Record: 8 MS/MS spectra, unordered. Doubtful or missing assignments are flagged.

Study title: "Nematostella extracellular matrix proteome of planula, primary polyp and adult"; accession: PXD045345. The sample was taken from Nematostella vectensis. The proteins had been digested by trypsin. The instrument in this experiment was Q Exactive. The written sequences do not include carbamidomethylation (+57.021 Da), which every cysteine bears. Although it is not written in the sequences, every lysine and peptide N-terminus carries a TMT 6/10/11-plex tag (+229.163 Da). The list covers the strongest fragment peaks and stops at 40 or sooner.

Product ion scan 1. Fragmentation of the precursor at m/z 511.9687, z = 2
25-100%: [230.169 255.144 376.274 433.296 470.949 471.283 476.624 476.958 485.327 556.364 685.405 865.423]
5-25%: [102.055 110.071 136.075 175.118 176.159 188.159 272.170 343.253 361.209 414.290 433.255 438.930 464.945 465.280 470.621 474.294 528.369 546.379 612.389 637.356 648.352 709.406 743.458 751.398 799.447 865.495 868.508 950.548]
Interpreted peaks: no ion series assigned
Peptide: unidentified

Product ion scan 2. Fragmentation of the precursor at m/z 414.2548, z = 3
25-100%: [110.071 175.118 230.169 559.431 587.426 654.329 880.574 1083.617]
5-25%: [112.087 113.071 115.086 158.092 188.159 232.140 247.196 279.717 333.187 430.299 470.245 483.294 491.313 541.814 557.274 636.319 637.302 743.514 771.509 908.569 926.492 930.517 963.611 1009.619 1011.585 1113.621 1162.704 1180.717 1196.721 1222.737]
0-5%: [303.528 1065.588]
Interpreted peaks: 175.118 is y1 +R; 232.140 is y2 +G; 557.274 is y5 +TSH; 654.329 is y6 +P; 587.426 is b1 +K; 1009.619 is b5; 158.092 is y1-NH3; 636.319 is y6-H2O; 637.302 is y6-NH3; 559.431 is a1; 110.071 is imm. H; 112.087 is imm. R-NH3; 230.169 is cleaved tag
Peptide: KPTSHGR
Conf.: 0.65
Other possibilities: something unlisted (confidence 0.35)

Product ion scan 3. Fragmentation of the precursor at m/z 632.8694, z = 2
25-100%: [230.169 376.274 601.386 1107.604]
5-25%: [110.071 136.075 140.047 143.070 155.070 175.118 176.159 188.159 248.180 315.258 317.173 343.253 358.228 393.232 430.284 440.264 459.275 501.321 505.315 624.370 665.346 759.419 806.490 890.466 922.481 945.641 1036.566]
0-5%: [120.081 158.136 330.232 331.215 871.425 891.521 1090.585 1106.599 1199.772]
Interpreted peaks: 376.274 is y1 +K; 505.315 is y2 +E; 665.346 is y3 +C; 922.481 is y6 +SAV; 343.253 is b1 +L; 430.284 is b2 +S; 501.321 is b3 +A; 315.258 is a1; 230.169 is cleaved tag
Peptide: LSAVCEK
Conf.: 0.85
Other possibilities: something unlisted (confidence 0.15)

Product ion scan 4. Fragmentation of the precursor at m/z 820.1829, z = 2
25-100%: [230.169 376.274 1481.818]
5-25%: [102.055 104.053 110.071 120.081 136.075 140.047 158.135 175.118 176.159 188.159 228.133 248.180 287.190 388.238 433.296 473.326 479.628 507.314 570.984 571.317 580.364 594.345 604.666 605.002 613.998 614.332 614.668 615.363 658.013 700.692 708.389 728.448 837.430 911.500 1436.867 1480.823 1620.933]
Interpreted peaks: no ion series assigned
Peptide: unassigned

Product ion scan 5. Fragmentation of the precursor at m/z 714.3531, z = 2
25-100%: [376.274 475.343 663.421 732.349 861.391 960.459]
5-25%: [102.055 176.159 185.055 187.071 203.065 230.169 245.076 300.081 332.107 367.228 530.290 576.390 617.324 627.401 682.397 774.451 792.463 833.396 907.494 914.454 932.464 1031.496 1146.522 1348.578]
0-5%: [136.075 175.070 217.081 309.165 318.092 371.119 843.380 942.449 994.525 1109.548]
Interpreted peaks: no ion series assigned
Peptide: no peptide assigned

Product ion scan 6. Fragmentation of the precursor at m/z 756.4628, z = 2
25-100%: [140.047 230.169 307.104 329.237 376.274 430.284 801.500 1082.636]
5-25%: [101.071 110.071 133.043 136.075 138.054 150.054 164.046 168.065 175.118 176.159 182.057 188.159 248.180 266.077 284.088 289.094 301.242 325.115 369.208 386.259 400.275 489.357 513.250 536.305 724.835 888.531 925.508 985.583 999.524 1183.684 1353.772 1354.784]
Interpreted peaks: 376.274 is y1 +K; 489.357 is y2 +L; 801.500 is y5 +PSQ; 888.531 is y6 +S; 985.583 is y7 +P; 1082.636 is y8 +P; 1183.684 is y9 +T; 329.237 is b1 +V; 430.284 is b2 +T; 301.242 is a1; 101.071 is imm. Q; 230.169 is cleaved tag
Peptide: VTPPSPSQLK
Conf.: 0.99

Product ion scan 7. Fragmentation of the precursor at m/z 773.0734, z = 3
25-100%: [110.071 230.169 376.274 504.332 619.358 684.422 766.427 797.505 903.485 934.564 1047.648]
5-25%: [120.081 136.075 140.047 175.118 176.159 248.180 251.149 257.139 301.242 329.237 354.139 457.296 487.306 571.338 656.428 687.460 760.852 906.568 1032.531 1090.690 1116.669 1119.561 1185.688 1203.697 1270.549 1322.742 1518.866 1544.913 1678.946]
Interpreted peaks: no ion series assigned
Peptide: unidentified

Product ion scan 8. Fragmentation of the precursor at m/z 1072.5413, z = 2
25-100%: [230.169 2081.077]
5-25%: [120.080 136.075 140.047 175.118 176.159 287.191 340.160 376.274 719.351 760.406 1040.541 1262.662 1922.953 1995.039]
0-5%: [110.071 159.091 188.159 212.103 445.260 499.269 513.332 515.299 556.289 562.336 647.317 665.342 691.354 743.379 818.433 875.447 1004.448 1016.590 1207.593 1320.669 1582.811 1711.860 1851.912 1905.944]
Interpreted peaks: no ion series assigned
Peptide: no confident match